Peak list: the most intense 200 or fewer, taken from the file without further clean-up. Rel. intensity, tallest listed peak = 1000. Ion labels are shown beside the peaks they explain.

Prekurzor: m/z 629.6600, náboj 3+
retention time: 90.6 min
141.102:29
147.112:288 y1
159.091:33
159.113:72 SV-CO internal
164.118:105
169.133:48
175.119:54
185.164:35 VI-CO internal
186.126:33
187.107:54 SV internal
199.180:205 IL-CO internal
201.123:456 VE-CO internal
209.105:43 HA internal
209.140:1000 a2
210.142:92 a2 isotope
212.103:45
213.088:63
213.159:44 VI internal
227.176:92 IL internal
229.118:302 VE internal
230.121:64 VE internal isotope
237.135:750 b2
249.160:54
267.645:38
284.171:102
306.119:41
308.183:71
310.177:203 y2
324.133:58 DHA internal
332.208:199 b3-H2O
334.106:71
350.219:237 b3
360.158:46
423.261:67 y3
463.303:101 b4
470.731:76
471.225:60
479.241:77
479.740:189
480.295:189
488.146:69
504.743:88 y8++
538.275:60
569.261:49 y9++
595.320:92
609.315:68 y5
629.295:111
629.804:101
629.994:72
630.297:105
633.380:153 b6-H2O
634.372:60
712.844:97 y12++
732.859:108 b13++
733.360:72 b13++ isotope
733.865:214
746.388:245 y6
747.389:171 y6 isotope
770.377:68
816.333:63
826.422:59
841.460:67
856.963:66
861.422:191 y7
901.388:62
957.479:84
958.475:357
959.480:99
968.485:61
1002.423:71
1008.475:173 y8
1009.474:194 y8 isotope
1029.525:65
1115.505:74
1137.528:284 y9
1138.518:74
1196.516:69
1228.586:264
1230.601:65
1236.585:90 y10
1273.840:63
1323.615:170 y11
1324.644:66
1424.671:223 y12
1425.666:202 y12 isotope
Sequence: HVILTSVEFDHADIYK (confidence 99%)
Modified residues: none; Monoisotopic mass: 1885.9574 Da; Precursor error: +0.4 ppm; Explained intensity: 63%; Cleavages seen: 13 of 15; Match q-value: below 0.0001; Neutral mass: 1885.958 Da; Residues the ladder does not order: H1-V2, A12-D13

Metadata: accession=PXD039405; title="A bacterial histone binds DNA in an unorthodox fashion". Sample conditions: organism: Bdellovibrio bacteriovorus; material: cells; extract: whole cell extract; method: Q Exactive, HCD, 120 min gradient. Peptides were produced with trypsin as the protease. Acquired with HCD fragmentation.